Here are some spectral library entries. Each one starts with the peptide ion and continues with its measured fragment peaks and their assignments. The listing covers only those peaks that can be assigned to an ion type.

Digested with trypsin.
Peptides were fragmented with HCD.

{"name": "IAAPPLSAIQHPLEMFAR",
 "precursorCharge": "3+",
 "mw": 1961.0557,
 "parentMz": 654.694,
 "mass": [157.13,175.12,185.13,256.17,280.17,298.18,308.20,369.21,395.23,432.23,466.26,482.30,500.75,524.27,569.64,579.35,610.36,700.36,756.90,757.41,766.39,796.92,805.42,853.95,863.44,1000.50,1128.56,1241.65,1399.71,1609.84],
 "h": [29,28,63,10,8,10,10,15,6,31,12,9,10,19,58,13,8,34,12,16,19,7,57,55,100,41,25,13,10,8],
 "label": ["a2","y1","b2","b3","internal PLS-H2O","internal PLS","internal PPL","internal PLSA","internal PPLS","y7^2","internal PPLSA","internal PLSAI","y8^2","y4","y15^3","internal PPLSAI","internal PLSAIQ","y12^2","y13^2","y13^2+i","y6","y14-NH3^2","y14^2","y15^2","y7","y8","y9","y10","y12","y14"]}
How sure: confident, 99%